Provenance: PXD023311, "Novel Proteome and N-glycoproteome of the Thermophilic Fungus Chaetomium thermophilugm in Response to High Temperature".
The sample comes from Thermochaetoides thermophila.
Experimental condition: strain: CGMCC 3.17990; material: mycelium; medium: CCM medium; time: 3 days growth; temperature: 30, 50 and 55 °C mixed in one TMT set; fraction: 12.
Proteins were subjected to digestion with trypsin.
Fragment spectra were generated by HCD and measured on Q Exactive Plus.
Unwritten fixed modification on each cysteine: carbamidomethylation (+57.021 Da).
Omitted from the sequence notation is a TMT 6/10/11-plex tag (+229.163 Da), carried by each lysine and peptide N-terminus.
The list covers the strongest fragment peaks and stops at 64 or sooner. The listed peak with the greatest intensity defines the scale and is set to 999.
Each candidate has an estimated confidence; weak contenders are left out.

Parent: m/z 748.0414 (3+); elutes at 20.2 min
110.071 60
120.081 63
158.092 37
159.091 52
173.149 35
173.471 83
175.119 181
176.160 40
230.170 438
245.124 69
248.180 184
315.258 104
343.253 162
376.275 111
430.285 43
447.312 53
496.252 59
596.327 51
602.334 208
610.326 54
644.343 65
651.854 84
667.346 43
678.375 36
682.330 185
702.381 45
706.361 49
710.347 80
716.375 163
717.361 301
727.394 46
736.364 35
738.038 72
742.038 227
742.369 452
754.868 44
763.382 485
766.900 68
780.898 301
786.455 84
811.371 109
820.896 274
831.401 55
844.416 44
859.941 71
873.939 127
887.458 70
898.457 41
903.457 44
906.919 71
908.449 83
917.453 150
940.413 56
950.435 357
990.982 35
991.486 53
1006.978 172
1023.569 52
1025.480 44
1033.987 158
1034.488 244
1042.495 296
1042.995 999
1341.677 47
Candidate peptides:
1. ISGDDNNKEEWSFSR (0.99)
Molecular formula: C91[13C]8H150N24[15N]2O33 | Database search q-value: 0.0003 | Protein match: Pyridoxamine 5'-phosphate oxidase Alr4036 family FMN-binding domain-containing protein (CTHT_0030110, G0S3P3) | Taxon: Chaetomium thermophilum | Residues the ladder does not order: G3-D4, N7-K8
Fragment matches: imm F at 120.081 | y1-NH3 at 158.092 | imm W at 159.091 | y1 at 175.119 | tag ion at 230.170 | y2-NH3 at 245.124 | a1 at 315.258 | b1 at 343.253 | b2 at 430.285 | y4 at 496.252 | b4 at 602.334 | b8²⁺ at 651.854 | y5 at 682.330 | y9²⁺ at 706.361 | b9²⁺ at 716.375 | b5 at 717.361 | parent-H2O³⁺ at 742.038 | parent-NH3³⁺ at 742.369 | y10-NH3²⁺ at 754.868 | y10²⁺ at 763.382 | b10²⁺ at 780.898 | y6 at 811.371 | y11²⁺ at 820.896 | b6 at 831.401 | b11²⁺ at 873.939 | y13²⁺ at 906.919 | b12-H2O²⁺ at 908.449 | b12²⁺ at 917.453 | y7 at 940.413 | y14²⁺ at 950.435 | b13²⁺ at 990.982 | b13²⁺ isotope at 991.486